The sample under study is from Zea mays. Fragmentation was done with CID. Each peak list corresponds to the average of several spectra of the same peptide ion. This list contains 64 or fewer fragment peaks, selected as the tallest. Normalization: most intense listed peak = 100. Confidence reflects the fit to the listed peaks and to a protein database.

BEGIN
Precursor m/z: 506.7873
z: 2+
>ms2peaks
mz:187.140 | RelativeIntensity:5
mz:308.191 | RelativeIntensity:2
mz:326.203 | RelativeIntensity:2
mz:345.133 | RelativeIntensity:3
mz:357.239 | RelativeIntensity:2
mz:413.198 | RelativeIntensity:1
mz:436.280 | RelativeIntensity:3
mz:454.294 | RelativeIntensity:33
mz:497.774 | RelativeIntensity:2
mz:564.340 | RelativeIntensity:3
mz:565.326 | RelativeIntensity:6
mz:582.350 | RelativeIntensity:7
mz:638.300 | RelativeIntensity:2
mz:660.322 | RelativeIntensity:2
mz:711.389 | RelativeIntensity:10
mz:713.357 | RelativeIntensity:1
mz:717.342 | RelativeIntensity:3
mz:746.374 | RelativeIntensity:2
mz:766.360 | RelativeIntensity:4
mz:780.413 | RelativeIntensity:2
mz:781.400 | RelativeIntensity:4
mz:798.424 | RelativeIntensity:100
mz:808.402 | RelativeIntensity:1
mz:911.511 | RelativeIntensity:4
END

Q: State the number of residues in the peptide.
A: Peptide length = 9 residues.

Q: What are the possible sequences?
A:
1. TISEQPPLK: confident

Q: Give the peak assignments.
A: 357.239 y3+; 454.294 y4+; 582.350 y5+; 711.389 y6+; 798.424 y7+; 911.511 y8+; 436.280 y4-H2O+; 565.326 y5-NH3+; 780.413 y7-H2O+; 781.400 y7-NH3+; 413.198 b4-H2O+; 638.300 b6-H2O+; 187.140 a2+; 497.774 p-H2O++; 308.191 PPL internal; 345.133 SEQ internal

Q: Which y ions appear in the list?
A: y3, y4, y5, y6, y7 and y8.